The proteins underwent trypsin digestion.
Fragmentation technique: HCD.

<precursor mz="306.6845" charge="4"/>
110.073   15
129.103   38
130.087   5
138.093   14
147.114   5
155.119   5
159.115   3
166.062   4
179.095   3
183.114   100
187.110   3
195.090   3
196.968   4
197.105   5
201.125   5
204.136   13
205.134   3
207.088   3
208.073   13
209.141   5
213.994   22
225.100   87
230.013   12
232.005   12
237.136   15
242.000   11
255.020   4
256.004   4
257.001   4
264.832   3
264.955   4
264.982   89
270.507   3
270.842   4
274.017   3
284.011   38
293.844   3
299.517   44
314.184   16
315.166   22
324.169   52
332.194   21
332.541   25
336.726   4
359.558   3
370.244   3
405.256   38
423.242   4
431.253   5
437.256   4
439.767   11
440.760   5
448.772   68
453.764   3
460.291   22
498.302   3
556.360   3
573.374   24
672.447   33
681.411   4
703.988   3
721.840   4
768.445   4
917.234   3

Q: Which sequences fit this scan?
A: EVVSHVIKQGK
Probability: 99%

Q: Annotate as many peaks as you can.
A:
147.114	y1
204.136	y2
332.194	y3
460.291	y4
573.374	y5
672.447	y6
336.726	y6²⁺
405.256	y7²⁺
270.507	y7³⁺
448.772	y8²⁺
299.517	y8³⁺
498.302	y9²⁺
332.541	y9³⁺
129.103	y1-H2O
130.087	y1-NH3
187.110	y2-NH3
314.184	y3-H2O
315.166	y3-NH3
439.767	y8-H2O²⁺
201.125	a2
324.169	int. VSH
437.256	int. SHVI
110.073	immonium H

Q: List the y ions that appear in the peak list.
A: y1, y2, y3, y4, y5, y6, y7, y8 and y9.

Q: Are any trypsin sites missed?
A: The number of missed sites is 1: after K8.

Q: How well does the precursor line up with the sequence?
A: Computed m/z 306.6831, giving +4.5 ppm error.

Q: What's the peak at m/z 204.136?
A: The signal at m/z 204.136 is annotated y2: the last 2 residues (GK), charge 1+.